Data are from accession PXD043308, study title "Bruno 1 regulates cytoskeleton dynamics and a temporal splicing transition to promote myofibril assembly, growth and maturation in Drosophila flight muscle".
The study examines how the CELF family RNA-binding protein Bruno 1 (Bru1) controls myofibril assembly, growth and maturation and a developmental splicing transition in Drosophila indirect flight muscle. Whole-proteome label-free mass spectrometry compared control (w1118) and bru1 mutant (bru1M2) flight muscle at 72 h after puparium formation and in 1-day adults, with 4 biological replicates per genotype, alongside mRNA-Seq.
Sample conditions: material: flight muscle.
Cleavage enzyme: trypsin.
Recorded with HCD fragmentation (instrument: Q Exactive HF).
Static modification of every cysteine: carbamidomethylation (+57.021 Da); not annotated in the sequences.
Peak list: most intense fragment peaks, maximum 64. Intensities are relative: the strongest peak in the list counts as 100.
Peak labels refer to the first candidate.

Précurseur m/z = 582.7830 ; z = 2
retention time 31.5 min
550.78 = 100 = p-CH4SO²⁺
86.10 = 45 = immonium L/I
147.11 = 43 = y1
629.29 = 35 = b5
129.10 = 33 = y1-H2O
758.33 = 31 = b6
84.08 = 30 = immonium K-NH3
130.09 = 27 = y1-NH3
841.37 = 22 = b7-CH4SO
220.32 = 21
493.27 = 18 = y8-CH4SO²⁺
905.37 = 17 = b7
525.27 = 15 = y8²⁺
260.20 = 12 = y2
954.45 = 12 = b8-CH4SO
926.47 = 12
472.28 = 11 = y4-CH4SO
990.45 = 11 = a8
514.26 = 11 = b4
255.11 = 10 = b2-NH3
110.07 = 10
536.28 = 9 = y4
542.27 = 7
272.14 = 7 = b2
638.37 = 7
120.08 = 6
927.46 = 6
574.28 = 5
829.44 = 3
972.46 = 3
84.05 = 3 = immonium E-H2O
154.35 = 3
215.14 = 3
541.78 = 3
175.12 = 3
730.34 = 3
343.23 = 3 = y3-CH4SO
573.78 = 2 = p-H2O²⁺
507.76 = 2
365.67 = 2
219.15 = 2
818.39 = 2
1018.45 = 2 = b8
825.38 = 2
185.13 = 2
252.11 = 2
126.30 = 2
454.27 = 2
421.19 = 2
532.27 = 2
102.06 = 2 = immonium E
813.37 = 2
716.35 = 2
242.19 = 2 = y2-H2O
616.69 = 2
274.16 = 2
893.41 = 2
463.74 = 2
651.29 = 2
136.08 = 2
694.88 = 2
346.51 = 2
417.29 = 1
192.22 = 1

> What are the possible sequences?
DRLEDEM[Oxidation]IK (0.99)